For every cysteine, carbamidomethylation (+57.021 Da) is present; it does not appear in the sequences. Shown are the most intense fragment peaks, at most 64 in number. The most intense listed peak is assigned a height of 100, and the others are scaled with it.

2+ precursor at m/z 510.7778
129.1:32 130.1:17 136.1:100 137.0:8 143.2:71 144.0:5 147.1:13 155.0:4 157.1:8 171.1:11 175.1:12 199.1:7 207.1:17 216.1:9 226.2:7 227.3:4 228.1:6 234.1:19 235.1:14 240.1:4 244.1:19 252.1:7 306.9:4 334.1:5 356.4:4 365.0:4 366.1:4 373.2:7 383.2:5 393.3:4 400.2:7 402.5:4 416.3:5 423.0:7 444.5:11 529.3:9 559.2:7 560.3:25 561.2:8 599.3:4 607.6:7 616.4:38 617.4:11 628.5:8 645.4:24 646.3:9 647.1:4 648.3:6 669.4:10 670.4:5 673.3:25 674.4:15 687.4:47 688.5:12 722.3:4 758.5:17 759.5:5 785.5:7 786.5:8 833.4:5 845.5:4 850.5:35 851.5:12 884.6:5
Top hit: GIYASERPK
Chance of being right: 0.99
PTMs: none
Elemental formula: C45H73N13O14
Explained intensity: 54%
Bond coverage: 7 of 8
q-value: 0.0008
Source protein: Dishevelled-binding antagonist of beta-catenin 3 (Dact3, M0R4J7)
Taxon: Rattus norvegicus
Ions assigned:
129.1 32 y1-H2O
130.1 17 none
136.1 100 imm(Y)
137.0 8 none
143.2 71 a2
144.0 5 none
147.1 13 y1
155.0 4 none
157.1 8 none
171.1 11 b2
175.1 12 none
199.1 7 none
207.1 17 none
216.1 9 none
226.2 7 y2-H2O
227.3 4 none
228.1 6 none
234.1 19 none
235.1 14 none
240.1 4 none
244.1 19 y2
252.1 7 none
306.9 4 none
334.1 5 b3
356.4 4 none
365.0 4 none
366.1 4 none
373.2 7 none
383.2 5 y3-NH3
393.3 4 none
400.2 7 y3
402.5 4 none
416.3 5 none
423.0 7 none
444.5 11 none
529.3 9 y4
559.2 7 none
560.3 25 none
561.2 8 none
599.3 4 y5-NH3
607.6 7 none
616.4 38 y5
617.4 11 y5+i
628.5 8 none
645.4 24 none
646.3 9 none
647.1 4 none
648.3 6 none
669.4 10 y6-H2O
670.4 5 none
673.3 25 none
674.4 15 none
687.4 47 y6
688.5 12 y6+i
722.3 4 none
758.5 17 none
759.5 5 none
785.5 7 none
786.5 8 none
833.4 5 y7-NH3
845.5 4 none
850.5 35 y7
851.5 12 y7+i
884.6 5 none

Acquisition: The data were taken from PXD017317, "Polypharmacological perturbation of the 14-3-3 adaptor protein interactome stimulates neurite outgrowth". The origin of the sample is Rattus norvegicus. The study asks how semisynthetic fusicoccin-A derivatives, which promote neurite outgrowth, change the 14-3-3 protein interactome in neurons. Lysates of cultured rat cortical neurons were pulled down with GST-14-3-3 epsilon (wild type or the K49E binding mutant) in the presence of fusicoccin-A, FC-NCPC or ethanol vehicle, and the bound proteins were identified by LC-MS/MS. Conditions of this sample: material: cortical neuron lysate; time: 7 days in vitro; extract: GST-14-3-3 epsilon pull-down. The peptides result from digestion with trypsin. The instrument in this experiment was Orbitrap Fusion. Fragment masses are of low resolution, good to about 0.5 m/z.